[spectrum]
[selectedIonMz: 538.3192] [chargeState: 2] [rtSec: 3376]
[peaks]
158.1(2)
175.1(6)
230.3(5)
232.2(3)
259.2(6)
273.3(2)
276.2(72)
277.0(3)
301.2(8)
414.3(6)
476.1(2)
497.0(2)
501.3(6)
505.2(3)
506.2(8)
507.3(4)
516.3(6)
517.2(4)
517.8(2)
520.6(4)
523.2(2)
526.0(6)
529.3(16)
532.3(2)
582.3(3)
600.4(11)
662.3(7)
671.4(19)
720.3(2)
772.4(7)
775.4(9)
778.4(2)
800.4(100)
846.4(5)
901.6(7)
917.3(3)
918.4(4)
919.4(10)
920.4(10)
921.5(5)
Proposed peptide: [TMT6plex]-ALSVAETR - 0.99
Mods: a TMT 6/10/11-plex tag on the N-terminus
Chemical formula: C43[13C]4H83N12[15N]O15
Calculated monoisotopic mass: 1074.6236 Da
Bond coverage: 7 of 7
From protein: Pyruvate kinase (PAPYR_2886, A0ABQ8UQU1)
Residues whose order the peaks leave open: none
Interpreted peaks: 158.1: y1-NH3, 175.1: y1, 259.2: y2-NH3, 273.3: a1, 276.2: y2, 301.2: b1, 414.3: b2, 476.1: y4, 501.3: b3, 529.3: precursor-H2O^2+, 582.3: b4-H2O, 600.4: b4, 662.3: y6, 671.4: b5, 772.4: a6, 775.4: y7, 800.4: b6, 901.6: b7

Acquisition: Organism(s): Paratrimastix pyriformis. Recorded for this sample: material: cells; tmt channels: differential centrifugation subcellular fractions (LOPIT). The enzyme used for digestion was trypsin. MS instrument: Orbitrap Fusion | fragmentation: CID. Fragment m/z values are accurate only to about 0.5.